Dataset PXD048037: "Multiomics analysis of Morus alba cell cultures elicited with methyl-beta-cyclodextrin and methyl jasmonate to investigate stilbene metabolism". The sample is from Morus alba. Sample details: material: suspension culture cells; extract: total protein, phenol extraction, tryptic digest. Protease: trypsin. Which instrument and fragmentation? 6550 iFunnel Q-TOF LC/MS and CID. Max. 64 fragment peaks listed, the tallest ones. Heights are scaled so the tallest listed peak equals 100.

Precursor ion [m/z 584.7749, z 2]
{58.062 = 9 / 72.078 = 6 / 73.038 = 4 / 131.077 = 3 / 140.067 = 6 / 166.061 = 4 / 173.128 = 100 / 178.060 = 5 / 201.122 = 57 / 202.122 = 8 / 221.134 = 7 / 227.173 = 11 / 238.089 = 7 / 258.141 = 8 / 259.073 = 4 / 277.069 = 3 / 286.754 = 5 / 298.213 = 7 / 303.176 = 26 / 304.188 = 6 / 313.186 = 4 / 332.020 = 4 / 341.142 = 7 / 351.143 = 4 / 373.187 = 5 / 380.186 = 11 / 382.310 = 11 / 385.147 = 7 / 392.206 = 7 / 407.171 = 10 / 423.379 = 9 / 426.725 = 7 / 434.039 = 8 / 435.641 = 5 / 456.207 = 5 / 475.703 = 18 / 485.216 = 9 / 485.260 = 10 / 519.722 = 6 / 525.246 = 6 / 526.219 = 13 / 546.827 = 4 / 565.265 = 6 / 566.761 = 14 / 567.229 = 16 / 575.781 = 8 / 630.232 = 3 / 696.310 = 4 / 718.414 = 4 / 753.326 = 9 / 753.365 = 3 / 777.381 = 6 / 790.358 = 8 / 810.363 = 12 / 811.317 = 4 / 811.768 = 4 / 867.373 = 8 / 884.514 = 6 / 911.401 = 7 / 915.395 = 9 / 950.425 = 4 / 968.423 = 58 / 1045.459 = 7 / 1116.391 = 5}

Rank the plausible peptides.
TVGTGGMFDQR [0.99]

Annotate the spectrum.
303.18: y2; 565.27: y4; 696.31: y5; 753.33: y6; 810.36: y7; 911.40: y8; 456.21: y8++; 968.42: y9; 201.12: b2; 258.14: b3; 950.43: y9-H2O; 475.70: y9-H2O++; 525.25: y10-H2O++; 173.13: a2; 72.08: immonium V

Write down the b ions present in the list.
b2 and b3.

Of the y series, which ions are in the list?
y2, y4, y5, y6, y7, y8 and y9.

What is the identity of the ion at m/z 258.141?
At m/z 258.141: b3, corresponding to the first 3 residues (TVG), charge 1+.

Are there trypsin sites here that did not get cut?
None.